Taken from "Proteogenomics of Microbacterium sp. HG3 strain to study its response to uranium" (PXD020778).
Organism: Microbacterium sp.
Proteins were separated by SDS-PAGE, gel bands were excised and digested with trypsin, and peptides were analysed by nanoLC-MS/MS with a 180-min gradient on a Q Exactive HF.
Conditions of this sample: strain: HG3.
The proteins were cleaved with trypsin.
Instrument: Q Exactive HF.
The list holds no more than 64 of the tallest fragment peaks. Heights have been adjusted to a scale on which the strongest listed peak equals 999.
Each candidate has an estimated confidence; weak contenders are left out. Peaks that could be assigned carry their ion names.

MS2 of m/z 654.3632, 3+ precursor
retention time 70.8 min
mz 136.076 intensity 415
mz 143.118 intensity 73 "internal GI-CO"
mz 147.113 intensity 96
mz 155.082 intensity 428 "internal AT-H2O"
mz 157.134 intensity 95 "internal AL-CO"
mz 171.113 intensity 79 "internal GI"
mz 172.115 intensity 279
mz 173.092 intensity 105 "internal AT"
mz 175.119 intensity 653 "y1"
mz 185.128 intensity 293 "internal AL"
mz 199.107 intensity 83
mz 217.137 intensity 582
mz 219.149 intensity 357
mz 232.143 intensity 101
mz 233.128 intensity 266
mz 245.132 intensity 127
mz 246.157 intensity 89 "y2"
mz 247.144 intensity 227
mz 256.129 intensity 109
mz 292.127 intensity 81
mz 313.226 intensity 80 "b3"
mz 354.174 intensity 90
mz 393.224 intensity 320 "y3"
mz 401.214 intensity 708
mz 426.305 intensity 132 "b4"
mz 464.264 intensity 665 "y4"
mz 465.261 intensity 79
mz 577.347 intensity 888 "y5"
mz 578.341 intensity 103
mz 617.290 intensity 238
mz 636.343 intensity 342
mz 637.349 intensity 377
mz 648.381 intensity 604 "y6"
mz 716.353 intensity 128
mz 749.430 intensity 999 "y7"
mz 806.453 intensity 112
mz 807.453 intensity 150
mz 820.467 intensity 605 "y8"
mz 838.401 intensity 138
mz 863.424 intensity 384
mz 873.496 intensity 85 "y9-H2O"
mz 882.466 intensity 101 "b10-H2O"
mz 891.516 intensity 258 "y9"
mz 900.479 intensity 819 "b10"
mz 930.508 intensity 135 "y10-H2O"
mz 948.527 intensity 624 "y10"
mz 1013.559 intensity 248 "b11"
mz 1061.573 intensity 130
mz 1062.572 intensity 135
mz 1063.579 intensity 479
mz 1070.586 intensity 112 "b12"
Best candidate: KALITGGDSGIGAATAIAFAR
Confidence: confident, 99%
Modified residues: none
Calculated monoisotopic mass: 1960.0742 Da
Bonds covered: 13 of 20
Precursor neutral mass: 1960.068 Da
Likely co-fragmented peptide: FDKGYINPYFVTDPER, charge 3, m/z 654.32; its peaks: y3 401.214, y5 617.290, y6 716.353, y7 863.424